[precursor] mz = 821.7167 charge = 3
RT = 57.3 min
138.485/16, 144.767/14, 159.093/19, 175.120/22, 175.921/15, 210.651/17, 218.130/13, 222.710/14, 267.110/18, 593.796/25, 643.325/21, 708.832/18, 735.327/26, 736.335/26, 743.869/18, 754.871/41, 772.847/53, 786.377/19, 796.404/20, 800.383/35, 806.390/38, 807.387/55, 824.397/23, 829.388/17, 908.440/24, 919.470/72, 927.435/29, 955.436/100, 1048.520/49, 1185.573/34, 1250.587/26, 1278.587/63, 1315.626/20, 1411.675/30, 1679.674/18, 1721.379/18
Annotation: 955.436 = b8, 919.470 = y7, 1278.587 = b11, 772.847 = b13(2+), 1048.520 = y8, 754.871 = y12(2+), 806.390 = y6, 1185.573 = y9, 1411.675 = y11, 927.435 = a8, 736.335 = b6-17, 1250.587 = a11, 824.397 = b7, 175.120 = y1, 643.325 = y5, 796.404 = a7, 159.093 = imm. W, 267.110 = int(EH), 829.388 = b14(2+)
Possible sequences:
  C[+39.9949]LWRPGAMPPEHELYYGFTR, 35%
Measured neutral mass: 2462.128 Da

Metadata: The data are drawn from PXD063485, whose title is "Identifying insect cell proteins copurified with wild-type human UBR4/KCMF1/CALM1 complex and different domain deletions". The sample derives from Trichoplusia ni. Digestion was done with trypsin. MS2 spectra: HCD, acquired on Orbitrap Exploris 480.